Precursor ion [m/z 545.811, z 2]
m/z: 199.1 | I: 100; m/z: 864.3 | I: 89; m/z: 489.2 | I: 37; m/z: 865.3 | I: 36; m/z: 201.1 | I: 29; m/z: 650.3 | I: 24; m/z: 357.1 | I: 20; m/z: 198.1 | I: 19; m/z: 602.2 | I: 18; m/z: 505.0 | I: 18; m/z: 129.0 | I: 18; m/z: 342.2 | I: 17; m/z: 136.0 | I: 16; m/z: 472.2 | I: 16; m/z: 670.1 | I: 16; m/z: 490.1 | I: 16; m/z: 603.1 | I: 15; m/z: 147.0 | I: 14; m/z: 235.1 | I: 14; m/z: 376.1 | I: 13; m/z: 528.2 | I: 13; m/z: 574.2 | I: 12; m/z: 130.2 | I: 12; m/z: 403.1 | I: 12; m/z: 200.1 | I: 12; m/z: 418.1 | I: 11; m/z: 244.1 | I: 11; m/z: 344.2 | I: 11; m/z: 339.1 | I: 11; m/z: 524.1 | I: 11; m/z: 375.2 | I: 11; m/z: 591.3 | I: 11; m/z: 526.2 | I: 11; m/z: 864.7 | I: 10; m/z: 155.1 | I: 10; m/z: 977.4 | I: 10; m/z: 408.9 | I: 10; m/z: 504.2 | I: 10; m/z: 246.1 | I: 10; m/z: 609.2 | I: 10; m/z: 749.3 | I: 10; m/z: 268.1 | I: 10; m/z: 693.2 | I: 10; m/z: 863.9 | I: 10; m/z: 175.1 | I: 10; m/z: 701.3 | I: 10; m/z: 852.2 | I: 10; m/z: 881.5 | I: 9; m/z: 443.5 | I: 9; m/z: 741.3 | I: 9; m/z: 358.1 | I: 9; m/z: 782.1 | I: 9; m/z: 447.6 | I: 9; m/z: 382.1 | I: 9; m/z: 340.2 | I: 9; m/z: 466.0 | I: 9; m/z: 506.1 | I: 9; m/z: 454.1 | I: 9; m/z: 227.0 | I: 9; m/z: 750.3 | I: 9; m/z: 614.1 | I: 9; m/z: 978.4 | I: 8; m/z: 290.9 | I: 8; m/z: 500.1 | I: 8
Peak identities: y1 +K = 147.0, y2 +V = 246.1, y5 +INE = 602.2, y6 +F = 749.3, y7 +D = 864.3, y8 +I = 977.4, b2 +LI = 227.0, b3 +D = 342.2, y1-H2O = 129.0, y3-H2O = 357.1, a2 = 199.1, y3 or y6²⁺ = 375.2, y4 or b4 = 489.2
Top hit: LIDFINEVK, 99%
Modifications: none
Elemental formula: C51H83N11O15
Calculated monoisotopic mass: 1089.6070 Da
Intensity explained: 37%
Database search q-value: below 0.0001
From protein: WD-40 repeat (Tery_3869, Q10XW6)
Taxon: Trichodesmium erythraeum

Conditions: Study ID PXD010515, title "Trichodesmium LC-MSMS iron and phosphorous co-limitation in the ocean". Species: Trichodesmium erythraeum IMS101. Sample details: strain: IMS101. The proteins had been digested by trypsin. Measured on Orbitrap Fusion. MS2 resolution: low (0.5 m/z tolerance).